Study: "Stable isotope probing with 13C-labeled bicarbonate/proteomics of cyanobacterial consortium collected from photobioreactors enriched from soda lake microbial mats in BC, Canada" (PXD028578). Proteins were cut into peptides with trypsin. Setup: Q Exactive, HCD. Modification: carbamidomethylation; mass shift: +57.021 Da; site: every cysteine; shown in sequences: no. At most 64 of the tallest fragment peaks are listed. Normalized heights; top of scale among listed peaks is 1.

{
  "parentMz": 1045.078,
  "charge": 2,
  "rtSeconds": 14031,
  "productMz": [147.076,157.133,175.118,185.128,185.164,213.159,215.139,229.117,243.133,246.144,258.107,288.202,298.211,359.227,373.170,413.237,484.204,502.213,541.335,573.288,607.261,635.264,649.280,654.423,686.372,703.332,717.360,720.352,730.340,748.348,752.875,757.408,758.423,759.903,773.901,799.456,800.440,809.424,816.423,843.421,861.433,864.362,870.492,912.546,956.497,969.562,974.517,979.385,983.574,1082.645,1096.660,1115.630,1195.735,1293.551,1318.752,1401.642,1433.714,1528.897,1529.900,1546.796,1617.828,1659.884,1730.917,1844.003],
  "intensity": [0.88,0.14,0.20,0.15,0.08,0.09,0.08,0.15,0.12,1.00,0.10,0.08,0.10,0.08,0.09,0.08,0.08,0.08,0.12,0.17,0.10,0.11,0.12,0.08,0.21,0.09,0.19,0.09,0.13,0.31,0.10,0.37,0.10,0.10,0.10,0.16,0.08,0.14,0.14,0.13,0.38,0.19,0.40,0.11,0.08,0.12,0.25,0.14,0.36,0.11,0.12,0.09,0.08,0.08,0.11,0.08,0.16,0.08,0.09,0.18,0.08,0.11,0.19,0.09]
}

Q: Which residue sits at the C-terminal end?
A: Q (glutamine).

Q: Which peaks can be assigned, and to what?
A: 147.076 (y1) | 157.133 (int. LA-CO) | 185.128 (int. LA) | 185.164 (int. VL-CO) | 213.159 (int. VL) | 229.117 (y2-NH3) | 246.144 (y2) | 298.211 (int. ILA) | 359.227 (y3) | 373.170 (b4) | 413.237 (y4-NH3) | 484.204 (b5-H2O) | 502.213 (b5) | 649.280 (b6) | 717.360 (b13 2+) | 720.352 (a7) | 730.340 (b7-H2O) | 748.348 (b7) | 773.901 (b14 2+) | 843.421 (b8-H2O) | 861.433 (b8) | 956.497 (b9-H2O) | 974.517 (b9) | 1115.630 (y10) | 1433.714 (b13) | 1546.796 (b14) | 1659.884 (b15) | 1730.917 (b16) | 1844.003 (b17)

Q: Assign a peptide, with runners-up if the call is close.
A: LGSDEFVLLSEKDILAIVQ
ID confidence: very high, 99%

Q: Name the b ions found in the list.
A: b4, b5, b6, b7, b8, b9, b13, b14, b15, b16 and b17.

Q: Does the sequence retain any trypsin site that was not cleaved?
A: Count: 1. Location: after K12.

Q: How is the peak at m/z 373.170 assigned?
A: m/z 373.170 = b4; the first 4 residues (LGSD), charge 1+.